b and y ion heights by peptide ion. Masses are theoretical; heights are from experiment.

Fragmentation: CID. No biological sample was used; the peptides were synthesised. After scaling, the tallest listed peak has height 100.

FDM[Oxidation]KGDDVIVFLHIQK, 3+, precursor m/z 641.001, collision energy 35
263.1026 6 b2
263.1608 6 y4(2+)
275.1714 6 y2
298.1309 1 b5(2+)
319.7029 4 y5(2+)
388.2554 22 y3
393.2371 15 y6(2+)
410.1380 15 b3
413.1578 6 b7(2+)
442.7713 39 y7(2+)
462.6920 16 b8(2+)
499.3133 21 y8(2+)
519.2341 28 b9(2+)
525.3143 53 y4
538.2330 9 b4
568.7682 26 b10(2+)
595.2545 8 b5
606.3610 16 y10(2+)
663.8745 4 y11(2+)
692.3852 27 y12(2+)
698.8445 7 b12(2+)
710.2814 9 b6
756.4327 25 y13(2+)
767.3740 34 b13(2+)
785.4669 100 y6
823.9160 79 b14(2+)
825.3083 28 b7
829.9504 14 y14(2+)
884.5353 79 y7
887.9453 71 b15(2+)
924.3768 62 b8
997.6193 12 y8
1037.4608 39 b9
1096.6877 1 y9
1136.5293 17 b10
1283.5977 3 b11
1396.6818 2 b12
1533.7406 1 b13

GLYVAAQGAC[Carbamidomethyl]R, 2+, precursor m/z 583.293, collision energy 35
171.1128 1 b2
175.1190 7 y1
296.1370 3 y5(2+)
334.1761 31 b3
335.1496 37 y2
367.1741 1 y7(2+)
406.1867 25 y3
416.7083 4 y8(2+)
433.2445 35 b4
463.2082 100 y4
498.2400 32 y9(2+)
504.2816 56 b5
554.7820 2 y10(2+)
575.3188 79 b6
591.2668 46 y5
662.3039 79 y6
703.3774 63 b7
733.3410 88 y7
760.3988 44 b8
831.4359 27 b9
832.4094 46 y8
991.4666 24 b10
995.4727 5 y9
1108.5568 1 y10

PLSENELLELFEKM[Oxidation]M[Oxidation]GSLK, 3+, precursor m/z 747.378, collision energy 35
211.1441 1 b2
260.1969 1 y2
276.1465 1 y5(2+)
298.1761 1 b3
347.2289 1 y3
349.6642 1 y6(2+)
404.2504 1 y4
413.7117 2 y7(2+)
427.2187 1 b4
478.2330 1 y8(2+)
541.2617 1 b5
551.2858 2 y5
551.7672 2 y9(2+)
608.3093 4 y10(2+)
670.3043 1 b6
672.8305 2 y11(2+)
698.3212 3 y6
729.3726 3 y12(2+)
771.9061 1 b13(2+)
783.3883 1 b7
785.9146 4 y13(2+)
826.4161 2 y7
845.4238 1 b14(2+)
850.4359 2 y14(2+)
896.4724 1 b8
907.4573 9 y15(2+)
918.9415 1 b15(2+)
947.4523 1 b16(2+)
955.4587 2 y8
971.9786 6 y16(2+)
990.9683 1 b17(2+)
1015.4947 100 y17(2+)
1025.5150 4 b9
1047.5104 1 b18(2+)
1072.0367 16 y18(2+)
1102.5271 2 y9
1138.5990 1 b10
1215.6112 1 y10
1285.6675 1 b11
1344.6538 1 y11
1414.7101 1 b12
1457.7378 1 y12
1542.8051 1 b13

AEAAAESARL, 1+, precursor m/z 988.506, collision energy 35
288.2030 1 y2
343.1612 2 b4
359.2401 2 y3
414.1983 1 b5
446.2722 19 y4
543.2409 2 b6
575.3148 1 y5
630.2729 2 b7
646.3519 2 y6
701.3101 2 b8
717.3890 3 y7
788.4261 100 y8
857.4112 27 b9
917.4687 1 y9

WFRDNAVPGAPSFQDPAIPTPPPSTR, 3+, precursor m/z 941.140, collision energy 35
276.1666 1 y2
279.1557 1 y5(2+)
327.6821 3 y6(2+)
334.1550 1 b2
360.1666 1 b5(2+)
378.2060 1 y7(2+)
426.7323 3 y8(2+)
445.2194 1 b7(2+)
460.2514 2 y4
483.2744 2 y9(2+)
490.2561 1 b3
522.2565 1 b9(2+)
557.3042 6 y5
557.7751 6 b10(2+)
567.3193 4 y11(2+)
605.2831 1 b4
606.3015 1 b11(2+)
624.8328 1 y12(2+)
654.3569 17 y6
688.8621 1 y13(2+)
719.3260 5 b5
723.3517 3 b13(2+)
755.4046 2 y7
762.3963 2 y14(2+)
787.3810 3 b14(2+)
790.3631 4 b6
805.9123 2 y15(2+)
844.8944 8 b15(2+)
852.4574 98 y8
854.4387 29 y16(2+)
889.4315 64 b7
893.4208 2 b16(2+)
918.4680 4 y18(2+)
928.9394 4 b17(2+)
965.5414 4 y9
966.9943 100 y19(2+)
985.4814 92 b18(2+)
986.4843 17 b8
1016.5286 5 y20(2+)
1034.0078 2 b19(2+)
1036.5786 2 y10
1043.5057 2 b9
1084.5316 19 b20(2+)
1114.5428 16 b10
1133.6313 16 y11
1166.5820 1 y23(2+)
1181.5844 2 b22(2+)
1211.5956 1 b11
1244.6326 1 y24(2+)
1248.6583 3 y12
1273.6268 1 b24(2+)
1298.6277 1 b12
1376.7168 1 y13
1445.6960 1 b13
1523.7853 1 y14
1573.7546 1 b14
1610.8173 1 y15
1688.7816 4 b15
1707.8701 1 y16
1835.9286 1 y18
1856.8715 1 b17
1969.9556 3 b18

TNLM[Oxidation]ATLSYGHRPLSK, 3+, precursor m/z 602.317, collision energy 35
174.1181 1 y3(2+)
216.0979 9 b2
234.1448 1 y2
329.1819 4 b3
347.2289 1 y3
369.2245 1 y6(2+)
397.7352 2 y7(2+)
444.2816 3 y4
476.2173 4 b4
479.2669 3 y8(2+)
522.7829 7 y9(2+)
547.2545 3 b5
579.3250 10 y10(2+)
603.2846 1 b11(2+)
629.8488 24 y11(2+)
648.3021 2 b6
665.3673 35 y12(2+)
681.3351 1 b12(2+)
729.8616 3 b13(2+)
737.4417 1 y6
738.8850 66 y13(2+)
761.3862 2 b7
786.4036 6 b14(2+)
794.4631 2 y7
795.4271 100 y14(2+)
829.9196 2 b15(2+)
848.4182 2 b8
852.4485 5 y15(2+)
957.5265 1 y8
1011.4816 1 b9
1044.5585 1 y9
1068.5031 1 b10
1157.6426 1 y10
1258.6902 1 y11
1329.7274 1 y12